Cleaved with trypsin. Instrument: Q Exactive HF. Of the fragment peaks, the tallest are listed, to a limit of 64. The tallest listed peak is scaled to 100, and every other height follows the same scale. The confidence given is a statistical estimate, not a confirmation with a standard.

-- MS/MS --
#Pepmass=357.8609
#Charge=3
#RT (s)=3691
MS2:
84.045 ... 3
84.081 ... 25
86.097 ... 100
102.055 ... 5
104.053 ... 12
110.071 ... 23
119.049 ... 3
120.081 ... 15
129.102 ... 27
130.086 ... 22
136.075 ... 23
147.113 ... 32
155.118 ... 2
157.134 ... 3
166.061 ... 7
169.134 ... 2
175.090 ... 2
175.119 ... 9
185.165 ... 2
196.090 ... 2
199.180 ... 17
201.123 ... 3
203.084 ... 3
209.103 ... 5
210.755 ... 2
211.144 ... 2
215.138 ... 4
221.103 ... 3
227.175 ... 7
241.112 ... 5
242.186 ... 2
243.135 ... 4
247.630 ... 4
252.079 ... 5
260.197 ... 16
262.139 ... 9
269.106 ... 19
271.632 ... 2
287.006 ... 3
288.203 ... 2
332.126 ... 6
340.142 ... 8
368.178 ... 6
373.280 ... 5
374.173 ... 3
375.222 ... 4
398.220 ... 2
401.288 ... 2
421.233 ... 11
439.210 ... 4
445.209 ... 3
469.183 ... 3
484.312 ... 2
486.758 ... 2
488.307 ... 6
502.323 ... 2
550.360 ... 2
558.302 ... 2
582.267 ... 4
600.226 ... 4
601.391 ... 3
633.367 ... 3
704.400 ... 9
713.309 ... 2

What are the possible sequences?
1. VMHAMELLK [99%]

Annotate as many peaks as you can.
147.11,y1
260.20,y2
373.28,y3
502.32,y4
633.37,y5
704.40,y6
421.23,y7++
486.76,y8++
368.18,b3
439.21,b4
129.10,y1-H2O
130.09,y1-NH3
242.19,y2-H2O
484.31,y4-H2O
175.09,AM-CO internal
199.18,LL-CO internal
203.08,AM internal
209.10,HA internal
215.14,EL-CO internal
227.18,LL internal
241.11,MH-CO internal
243.14,EL internal
269.11,MH internal
332.13,AME internal
340.14,MHA internal
374.17,MEL internal
445.21,AMEL internal
469.18,HAME internal
84.05,E-H2O immonium
84.08,K-NH3 immonium
86.10,L/I immonium
102.06,E immonium
104.05,M immonium
110.07,H immonium

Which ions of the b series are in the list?
b3 and b4.